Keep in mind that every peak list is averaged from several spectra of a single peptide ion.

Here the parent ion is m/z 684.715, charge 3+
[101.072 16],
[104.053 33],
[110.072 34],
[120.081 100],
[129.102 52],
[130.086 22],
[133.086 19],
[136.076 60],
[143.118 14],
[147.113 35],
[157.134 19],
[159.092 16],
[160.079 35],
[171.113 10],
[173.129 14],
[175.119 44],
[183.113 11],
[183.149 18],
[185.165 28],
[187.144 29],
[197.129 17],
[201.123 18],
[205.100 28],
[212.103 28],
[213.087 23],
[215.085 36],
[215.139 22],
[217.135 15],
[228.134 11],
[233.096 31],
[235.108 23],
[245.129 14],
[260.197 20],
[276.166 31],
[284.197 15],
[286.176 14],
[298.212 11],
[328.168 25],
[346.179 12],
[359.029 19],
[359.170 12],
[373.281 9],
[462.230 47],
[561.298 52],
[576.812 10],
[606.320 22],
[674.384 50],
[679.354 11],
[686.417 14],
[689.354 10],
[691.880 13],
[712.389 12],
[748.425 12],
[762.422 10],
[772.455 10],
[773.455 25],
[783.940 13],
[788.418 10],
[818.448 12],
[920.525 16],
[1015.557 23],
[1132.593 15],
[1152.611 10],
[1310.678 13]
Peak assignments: 147.113 -> y1; 260.197 -> y2; 373.281 -> y3; 187.144 -> y3^2+; 772.455 -> y7; 1015.557 -> y9; 1152.611 -> y10; 576.812 -> y10^2+; 1310.678 -> y12; 712.389 -> y13^2+; 233.096 -> b2; 346.179 -> b3; 129.102 -> y1-H2O; 130.086 -> y1-NH3; 215.085 -> b2-H2O; 328.168 -> b3-H2O; 205.100 -> a2; 284.197 -> int. AIV; 286.176 -> int. TIA; 298.212 -> int. IAI; 101.072 -> imm Q; 104.053 -> imm M; 110.072 -> imm H; 159.092 -> imm W
Candidates:
- MTIAIVIGTHGWAAEQLLK | confident
Modifications: none; Chemical formula: C94H154N24O25S; Theoretical neutral mass: 2051.1238 Da; Explained intensity: 36%; Cleavages seen: 10 of 18; Protein match: PTS system mannose-specific EIIAB component (manX, P69797); Protein's organism: Escherichia coli

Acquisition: The sample analysed here came from Escherichia coli. Fragmentation was done with HCD.